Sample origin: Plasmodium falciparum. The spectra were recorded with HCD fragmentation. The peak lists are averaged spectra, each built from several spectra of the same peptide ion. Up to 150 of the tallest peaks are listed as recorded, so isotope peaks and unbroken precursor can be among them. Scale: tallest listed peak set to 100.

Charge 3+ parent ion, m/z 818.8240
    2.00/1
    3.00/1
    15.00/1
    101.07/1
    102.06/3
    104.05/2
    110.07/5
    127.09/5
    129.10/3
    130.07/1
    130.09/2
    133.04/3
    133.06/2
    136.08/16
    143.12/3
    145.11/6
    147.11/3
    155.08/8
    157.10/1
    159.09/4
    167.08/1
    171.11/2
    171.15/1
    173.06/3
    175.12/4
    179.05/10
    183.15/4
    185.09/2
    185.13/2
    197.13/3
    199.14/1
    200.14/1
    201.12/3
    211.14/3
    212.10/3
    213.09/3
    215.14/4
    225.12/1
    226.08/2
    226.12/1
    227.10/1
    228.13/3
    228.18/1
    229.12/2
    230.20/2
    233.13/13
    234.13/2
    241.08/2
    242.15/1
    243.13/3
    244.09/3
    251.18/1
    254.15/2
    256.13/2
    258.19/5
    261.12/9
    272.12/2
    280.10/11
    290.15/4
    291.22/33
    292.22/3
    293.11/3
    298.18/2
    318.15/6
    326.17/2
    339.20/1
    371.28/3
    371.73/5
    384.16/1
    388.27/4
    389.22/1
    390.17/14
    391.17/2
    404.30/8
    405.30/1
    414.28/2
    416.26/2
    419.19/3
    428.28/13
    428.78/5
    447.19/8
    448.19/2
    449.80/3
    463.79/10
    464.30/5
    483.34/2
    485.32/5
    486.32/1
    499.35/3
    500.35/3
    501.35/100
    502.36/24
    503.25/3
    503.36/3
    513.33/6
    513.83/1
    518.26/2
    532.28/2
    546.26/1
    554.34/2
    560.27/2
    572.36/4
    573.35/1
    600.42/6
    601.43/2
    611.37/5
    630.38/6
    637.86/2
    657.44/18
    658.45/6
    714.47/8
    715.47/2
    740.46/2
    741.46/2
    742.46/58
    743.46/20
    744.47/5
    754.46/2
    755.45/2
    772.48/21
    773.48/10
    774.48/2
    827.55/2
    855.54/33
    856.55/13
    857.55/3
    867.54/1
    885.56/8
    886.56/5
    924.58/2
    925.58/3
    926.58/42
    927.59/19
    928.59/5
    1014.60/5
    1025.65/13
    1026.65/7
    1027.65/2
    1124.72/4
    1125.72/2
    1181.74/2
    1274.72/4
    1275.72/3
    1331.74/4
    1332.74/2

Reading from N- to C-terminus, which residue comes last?
Lysine (K)

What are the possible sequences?
[iTRAQ4plex]-ILNSGLLAVVGPYEINGVPLK[iTRAQ4plex]
Confidence: 99%

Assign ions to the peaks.
102.06 is immonium E; 127.09 is int(GP-CO); 129.10 is int(VG-CO); 136.08 is immonium Y; 143.12 is int(GL-CO); 145.11 is cleaved tag; 155.08 is int(GP); 157.10 is int(VG); 171.11 is int(GL); 171.15 is int(VV-CO); 183.15 is int(PL-CO); 185.13 is int(LA); 197.13 is int(VP); 199.14 is int(VV); 200.14 is int(LN-CO); 211.14 is int(PL); 215.14 is int(EI-CO); 225.12 is int(EI-H2O); 228.13 is int(LN); 230.20 is a1; 233.13 is int(PY-CO); 234.13 is int(PY-CO) iso1; 243.13 is int(EI); 251.18 is y3++; 254.15 is int(VGP); 258.19 is b1; 261.12 is int(PY); 291.22 is y1; 292.22 is y1 iso1; 293.11 is int(YE); 318.15 is int(GPY); 371.28 is b2; 390.17 is int(PYE); 391.17 is int(PYE) iso1; 404.30 is y2; 405.30 is y2 iso1; 447.19 is int(GPYE); 448.19 is int(GPYE) iso1; 483.34 is y3-H2O; 485.32 is b3; 486.32 is b3 iso1; 501.35 is y3; 502.36 is y3 iso1; 503.25 is int(PYEI); 503.36 is y3 iso2; 554.34 is b4-H2O; 572.36 is b4; 573.35 is b4 iso1; 600.42 is y4; 601.43 is y4 iso1; 611.37 is b5-H2O; 657.44 is y5; 658.45 is y5 iso1; 714.47 is a6; 715.47 is a6 iso1; 742.46 is b6; 743.46 is b6 iso1; 744.47 is b6 iso2; 754.46 is y6-NH3; 827.55 is a7; 855.54 is b7; 856.55 is b7 iso1; 857.55 is b7 iso2; 867.54 is y7-NH3; 926.58 is b8; 927.59 is b8 iso1; 928.59 is b8 iso2; 1025.65 is b9; 1026.65 is b9 iso1; 1027.65 is b9 iso2; 1124.72 is b10; 1125.72 is b10 iso1; 1181.74 is b11